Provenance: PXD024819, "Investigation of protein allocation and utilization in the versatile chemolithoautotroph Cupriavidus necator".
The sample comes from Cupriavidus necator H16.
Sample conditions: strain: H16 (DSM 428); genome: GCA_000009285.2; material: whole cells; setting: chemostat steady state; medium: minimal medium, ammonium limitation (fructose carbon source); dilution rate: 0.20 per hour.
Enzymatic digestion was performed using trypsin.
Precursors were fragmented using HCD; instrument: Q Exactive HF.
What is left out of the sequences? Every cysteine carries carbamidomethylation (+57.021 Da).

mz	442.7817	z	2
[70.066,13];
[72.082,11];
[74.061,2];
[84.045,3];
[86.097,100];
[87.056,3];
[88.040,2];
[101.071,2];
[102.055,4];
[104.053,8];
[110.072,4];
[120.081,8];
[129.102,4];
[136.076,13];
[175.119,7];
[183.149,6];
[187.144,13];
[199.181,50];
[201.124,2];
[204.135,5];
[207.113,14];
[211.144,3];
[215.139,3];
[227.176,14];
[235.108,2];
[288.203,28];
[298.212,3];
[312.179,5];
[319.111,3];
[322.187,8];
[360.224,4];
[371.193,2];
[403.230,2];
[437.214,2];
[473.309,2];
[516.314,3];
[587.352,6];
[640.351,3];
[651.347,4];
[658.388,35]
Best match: LIAALDLR
Confidence in the match: firm, 99%
PTMs: none
Chemical formula: C40H73N11O11
Calculated mass: 883.5491 Da
Measured neutral mass: 883.549 Da
Identified fragments:
[70.066,13] (unassigned);
[72.082,11] (unassigned);
[74.061,2] (unassigned);
[84.045,3] (unassigned);
[86.097,100] (Imm-L/I);
[87.056,3] (unassigned);
[88.040,2] (Imm-D);
[101.071,2] (unassigned);
[102.055,4] (unassigned);
[104.053,8] (unassigned);
[110.072,4] (unassigned);
[120.081,8] (unassigned);
[129.102,4] (unassigned);
[136.076,13] (unassigned);
[175.119,7] (y(1));
[183.149,6] (unassigned);
[187.144,13] (unassigned);
[199.181,50] (a(2));
[201.124,2] (unassigned);
[204.135,5] (unassigned);
[207.113,14] (unassigned);
[211.144,3] (unassigned);
[215.139,3] (unassigned);
[227.176,14] (b(2));
[235.108,2] (unassigned);
[288.203,28] (y(2));
[298.212,3] (b(3));
[312.179,5] (unassigned);
[319.111,3] (unassigned);
[322.187,8] (unassigned);
[360.224,4] (unassigned);
[371.193,2] (int(AALD));
[403.230,2] (y(3));
[437.214,2] (unassigned);
[473.309,2] (unassigned);
[516.314,3] (y(4));
[587.352,6] (y(5));
[640.351,3] (unassigned);
[651.347,4] (unassigned);
[658.388,35] (y(6))